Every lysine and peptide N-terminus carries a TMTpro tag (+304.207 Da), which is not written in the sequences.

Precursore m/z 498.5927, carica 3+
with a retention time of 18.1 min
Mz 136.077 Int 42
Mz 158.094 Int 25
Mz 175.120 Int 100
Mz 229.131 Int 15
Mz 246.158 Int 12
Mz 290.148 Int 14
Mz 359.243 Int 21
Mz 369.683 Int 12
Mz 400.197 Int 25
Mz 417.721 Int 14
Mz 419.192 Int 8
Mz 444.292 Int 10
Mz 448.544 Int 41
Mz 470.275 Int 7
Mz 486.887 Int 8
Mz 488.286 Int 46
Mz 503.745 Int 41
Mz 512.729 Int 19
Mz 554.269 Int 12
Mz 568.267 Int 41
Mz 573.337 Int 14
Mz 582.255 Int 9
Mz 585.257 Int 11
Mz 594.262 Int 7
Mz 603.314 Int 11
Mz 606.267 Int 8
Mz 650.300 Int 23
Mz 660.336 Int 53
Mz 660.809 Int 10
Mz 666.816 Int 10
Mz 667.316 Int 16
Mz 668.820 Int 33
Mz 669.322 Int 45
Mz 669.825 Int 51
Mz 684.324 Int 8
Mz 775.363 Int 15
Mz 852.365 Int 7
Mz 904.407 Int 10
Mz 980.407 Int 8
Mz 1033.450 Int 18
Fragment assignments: 158.094 = y1-17 | 175.120 = y1 | 229.131 = y2-17 | 246.158 = y2 | 359.243 = y3 | 417.721 = b4^2 | 470.275 = y4-18 | 488.286 = y4 | 503.745 = b6^2 | 568.267 = b7^2 | 573.337 = b2-17 | 603.314 = y5 | 660.336 = y6 | 775.363 = y7 | 904.407 = y8 | 1033.450 = y9
Possible peptides:
  REEDGDELAR	0.99
Modified residues: only the fixed ones | Chemical formula: C54[13C]7H101N17[15N]2O24 | Calculated mass: 1492.7442 Da | Explained intensity: 50% | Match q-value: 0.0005 | Protein match: Oxygen-dependent coproporphyrinogen-III oxidase, mitochondrial (Cpox, P36552) | Location: 105-114 | Protein's organism: Mus musculus | Observed mass: 1492.756 Da | Order not shown by the fragments: none

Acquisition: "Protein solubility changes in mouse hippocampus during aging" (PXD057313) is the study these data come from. The sample comes from Mus musculus. Proteolytic enzyme: trypsin. How were the spectra acquired? On Orbitrap Exploris 480, using HCD.